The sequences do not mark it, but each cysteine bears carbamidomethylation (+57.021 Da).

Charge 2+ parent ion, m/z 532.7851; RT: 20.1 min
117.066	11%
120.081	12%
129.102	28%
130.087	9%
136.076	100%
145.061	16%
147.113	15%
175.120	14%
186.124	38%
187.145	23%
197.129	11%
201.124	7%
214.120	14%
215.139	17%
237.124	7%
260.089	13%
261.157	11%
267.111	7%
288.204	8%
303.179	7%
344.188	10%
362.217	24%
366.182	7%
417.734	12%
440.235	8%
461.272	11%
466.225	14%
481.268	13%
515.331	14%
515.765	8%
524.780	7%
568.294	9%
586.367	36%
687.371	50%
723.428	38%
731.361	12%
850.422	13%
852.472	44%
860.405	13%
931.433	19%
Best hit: LTYPETVNK [very strong, 99%]
Modified residues: none
Chemical formula: C48H77N11O16
Monoisotopic mass: 1063.5550 Da
Mass error: +0.6 ppm
Matched intensity: 41%
Cleavages seen: 5 of 8
Residues whose order the peaks leave open: L1-T2, P4-E5, T6-V7
Fragment matches:
ion	m/z
y1-H2O	129.10
y1-NH3	130.09
Imm-Y	136.08
y1	147.11
a2	187.15
b2-H2O	197.13
b2	215.14
y2	261.16
y6++	344.19
y4	461.27
y6	687.37
y7	850.42
Another precursor seems to contribute: NVEHALNLR, 2+, precursor 533.29. Ions: y1 175.12, b2 214.12, y2 288.20, y4 515.33, y5 586.37, y6 723.43, y7 852.47

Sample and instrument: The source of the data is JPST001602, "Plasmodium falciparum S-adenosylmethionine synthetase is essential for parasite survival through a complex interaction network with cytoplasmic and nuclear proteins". Conditions of this sample: organism: Plasmodium falciparum; strain: NF54; extract: streptavidin pull-down of biotinylated proteins; method: nanoLC-MS/MS Orbitrap Exploris 480 DDA positive mode. Proteolytic enzyme: trypsin. Fragmentation = HCD.